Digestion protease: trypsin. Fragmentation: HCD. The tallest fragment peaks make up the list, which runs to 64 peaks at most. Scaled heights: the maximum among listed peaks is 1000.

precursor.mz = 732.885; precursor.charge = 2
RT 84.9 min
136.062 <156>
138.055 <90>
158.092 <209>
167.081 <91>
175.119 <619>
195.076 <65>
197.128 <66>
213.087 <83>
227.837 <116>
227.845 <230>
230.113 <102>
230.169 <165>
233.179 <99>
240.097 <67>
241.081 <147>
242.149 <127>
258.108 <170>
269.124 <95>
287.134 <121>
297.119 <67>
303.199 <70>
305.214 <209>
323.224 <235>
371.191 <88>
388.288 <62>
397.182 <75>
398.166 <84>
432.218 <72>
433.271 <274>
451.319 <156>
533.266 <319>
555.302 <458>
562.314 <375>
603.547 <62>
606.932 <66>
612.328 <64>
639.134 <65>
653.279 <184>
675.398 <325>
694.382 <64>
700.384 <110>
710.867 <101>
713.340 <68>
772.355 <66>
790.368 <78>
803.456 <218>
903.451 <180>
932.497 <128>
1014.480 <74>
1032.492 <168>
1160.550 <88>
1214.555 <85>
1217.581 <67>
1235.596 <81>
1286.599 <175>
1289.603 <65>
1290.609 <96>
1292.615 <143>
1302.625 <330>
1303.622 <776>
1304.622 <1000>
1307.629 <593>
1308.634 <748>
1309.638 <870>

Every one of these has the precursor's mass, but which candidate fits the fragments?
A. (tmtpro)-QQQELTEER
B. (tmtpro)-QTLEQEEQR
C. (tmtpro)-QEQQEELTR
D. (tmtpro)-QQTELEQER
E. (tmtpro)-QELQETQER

Choice E ((tmtpro)-QELQETQER).

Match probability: 0.99
Peak annotations:
175.119,y1
562.314,b2
675.398,b3
533.266,y4
433.271,b1
803.456,b4
158.092,y1-NH3
305.214,cleaved tag
903.451,y7
1032.492,y8
932.497,b5
287.134,y2-NH3
371.191,int. ELQ
790.368,y6
1014.480,y8-H2O
432.218,y3
772.355,y6-H2O